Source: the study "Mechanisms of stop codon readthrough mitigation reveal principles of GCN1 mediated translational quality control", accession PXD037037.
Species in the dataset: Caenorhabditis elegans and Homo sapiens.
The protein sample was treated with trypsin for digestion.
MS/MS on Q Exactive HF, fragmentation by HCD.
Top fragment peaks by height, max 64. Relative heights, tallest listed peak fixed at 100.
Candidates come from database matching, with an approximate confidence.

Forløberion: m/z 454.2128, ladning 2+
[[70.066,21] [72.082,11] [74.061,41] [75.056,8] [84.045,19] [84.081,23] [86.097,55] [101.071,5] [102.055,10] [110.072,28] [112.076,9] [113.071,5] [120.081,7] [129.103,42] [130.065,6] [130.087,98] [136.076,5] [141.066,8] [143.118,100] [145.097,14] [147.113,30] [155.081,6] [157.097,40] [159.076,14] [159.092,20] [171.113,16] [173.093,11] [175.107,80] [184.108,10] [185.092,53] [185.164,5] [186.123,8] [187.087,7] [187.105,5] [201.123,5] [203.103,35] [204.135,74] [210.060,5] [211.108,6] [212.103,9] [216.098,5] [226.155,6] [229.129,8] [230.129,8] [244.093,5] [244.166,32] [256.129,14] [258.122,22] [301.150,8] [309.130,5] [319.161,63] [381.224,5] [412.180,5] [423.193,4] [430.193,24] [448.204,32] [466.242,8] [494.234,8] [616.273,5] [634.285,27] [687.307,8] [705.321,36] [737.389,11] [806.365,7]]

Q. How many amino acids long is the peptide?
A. The peptide is 8 residues long.

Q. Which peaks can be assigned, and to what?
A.
a1: 74.061
imm(E-H2O): 84.045
imm(K-NH3): 84.081
imm(E): 102.055
y1-H2O: 129.103
y1-NH3: 130.087
int. TA-CO: 145.097
y1: 147.113
int. TA-H2O: 155.081
imm(W): 159.092
int. TA: 173.093
a2: 175.107
b2-H2O: 185.092
y2-H2O: 186.123
y2-NH3: 187.105
b2: 203.103
y2: 204.135
int. AW-CO: 230.129
b3-H2O: 256.129
int. AW: 258.122
y3-H2O: 301.150
y5-NH3++: 309.130
y3: 319.161
y4-H2O: 430.193
y4: 448.204
y5-H2O: 616.273
y5: 634.285
y6-H2O: 687.307
y6: 705.321
y7: 806.365

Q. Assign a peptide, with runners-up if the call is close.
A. TTAWEN(+0.98)GK (almost certain)

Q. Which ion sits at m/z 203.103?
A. The peak at m/z 203.103 belongs to b2, i.e. the first 2 residues (TT), charge 1+.

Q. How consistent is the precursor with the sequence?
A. From the calculated m/z, 454.2114, an error of +3.0 ppm follows.

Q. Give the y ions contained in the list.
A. y1, y2, y3, y4, y5, y6 and y7.

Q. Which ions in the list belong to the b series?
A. b2.